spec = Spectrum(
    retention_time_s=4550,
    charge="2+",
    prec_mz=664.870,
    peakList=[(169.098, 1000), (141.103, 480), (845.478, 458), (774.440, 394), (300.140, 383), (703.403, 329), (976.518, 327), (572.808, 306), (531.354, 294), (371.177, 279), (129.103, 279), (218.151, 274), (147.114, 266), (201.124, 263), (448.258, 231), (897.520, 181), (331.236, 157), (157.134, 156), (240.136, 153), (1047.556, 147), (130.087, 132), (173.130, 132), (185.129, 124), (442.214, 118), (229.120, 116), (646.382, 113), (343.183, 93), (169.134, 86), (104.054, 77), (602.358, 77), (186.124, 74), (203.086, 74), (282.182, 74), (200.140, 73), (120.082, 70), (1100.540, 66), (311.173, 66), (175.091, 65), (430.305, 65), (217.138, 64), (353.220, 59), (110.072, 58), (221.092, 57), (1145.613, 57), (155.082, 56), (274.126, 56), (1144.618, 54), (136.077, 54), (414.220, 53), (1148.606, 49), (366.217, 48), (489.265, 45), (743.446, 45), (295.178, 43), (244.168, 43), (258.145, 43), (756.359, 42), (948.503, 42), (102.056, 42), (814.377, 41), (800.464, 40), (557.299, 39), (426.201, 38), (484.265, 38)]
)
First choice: IAPAMAAGN[Deamidated]TVIAK
Confidence: very strong
Close rivals: -
Cleavages seen: 12 of 13
Peak labels: Imm-M = 104.054, y1-H2O = 129.103, y1-NH3 = 130.087, internal-AP-CO = 141.103, y1 = 147.114, a2 = 157.134, internal-AP = 169.098, internal-AM-CO = 175.091, b2 = 185.129, y2-H2O = 200.140, y2-NH3 = 201.124, internal-AM = 203.086, y2 = 218.151, internal-APA = 240.136, internal-AMA = 274.126, b3 = 282.182, internal-PAM = 300.140, y3 = 331.236, b4 = 353.220, internal-APAM = 371.177, y4 = 430.305, internal-PAMAA = 442.214, b5 = 484.265, y5 = 531.354, y12^2 = 572.808, y6 = 646.382, y7 = 703.403, y8 = 774.440, y9 = 845.478, y10 = 976.518, y11 = 1047.556, y12 = 1144.618, y12 iso1 = 1145.613

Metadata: The sample under study is from Homo sapiens. Sample details: method: Q Exactive, LC-MS/MS. Digest: trypsin. Fragmentation = HCD.